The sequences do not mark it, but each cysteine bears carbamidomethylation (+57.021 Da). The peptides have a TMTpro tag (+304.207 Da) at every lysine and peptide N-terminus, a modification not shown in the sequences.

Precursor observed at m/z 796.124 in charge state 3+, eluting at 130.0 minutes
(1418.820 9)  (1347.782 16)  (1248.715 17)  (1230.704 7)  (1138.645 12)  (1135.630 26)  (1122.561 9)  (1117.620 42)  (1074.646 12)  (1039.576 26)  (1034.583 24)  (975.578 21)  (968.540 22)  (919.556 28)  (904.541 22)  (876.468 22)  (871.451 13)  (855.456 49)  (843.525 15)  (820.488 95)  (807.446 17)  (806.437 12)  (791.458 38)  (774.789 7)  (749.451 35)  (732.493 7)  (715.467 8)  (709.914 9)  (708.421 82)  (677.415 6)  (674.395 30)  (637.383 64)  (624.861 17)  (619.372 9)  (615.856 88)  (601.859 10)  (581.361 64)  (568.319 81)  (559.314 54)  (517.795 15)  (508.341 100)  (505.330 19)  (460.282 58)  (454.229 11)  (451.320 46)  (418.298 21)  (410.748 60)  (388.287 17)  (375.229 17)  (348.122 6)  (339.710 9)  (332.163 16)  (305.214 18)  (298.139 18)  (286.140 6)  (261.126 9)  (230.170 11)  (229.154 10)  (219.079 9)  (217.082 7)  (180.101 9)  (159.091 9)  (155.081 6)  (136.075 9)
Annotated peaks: y1 +K (451.320), y2 +G (508.341), y3 +E (637.383), y4 +A (708.421), y5 +M(+15.99) (855.456), y6 +I (968.540), y7 +A (1039.576), y8 +V (1138.645), b1 +L (418.298), b2 +Y (581.361), b4 +PA (749.451), b5 +A (820.488), b6 +V (919.556), b7 +D (1034.583), b8 +T (1135.630), b9 +I (1248.715), b10 +V (1347.782), b11 +A (1418.820), y3-H2O (619.372), y5-CH4SO (791.458), y6-CH4SO (904.541), y7-CH4SO (975.578), y8-CH4SO (1074.646), b8-H2O (1117.620), b9-H2O (1230.704), p-CH4SO+++ (774.789), int DT (217.082), int M(+15.99)A (219.079), int IM(+15.99) (261.126), int AVD (286.140), int AIM(+15.99) (332.163), int M(+15.99)AE (348.122), int PAAVD (454.229), immonium Y (136.075), tag ion (305.214)
Ranked matches:
- LYPAAVDTIVAIM(+15.99)AEGK - almost certain, 99%
Monoisotopic mass: 2385.3475 Da
Share of listed intensity explained: 60%
Cleavages seen: 15 of 16
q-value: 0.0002
Protein: Malignant T-cell-amplified sequence 1 (MCTS1, Q9ULC4)
Taxon: Homo sapiens
Precursor neutral mass: 2385.350 Da
Residues whose order the peaks leave open: P3-A4

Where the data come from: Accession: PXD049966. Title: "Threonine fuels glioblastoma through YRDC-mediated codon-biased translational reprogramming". In terms of species, the sample is from Homo sapiens. The digestion used trypsin. The peptide ions were fragmented by HCD; the mass spectrometer was Orbitrap Fusion Lumos.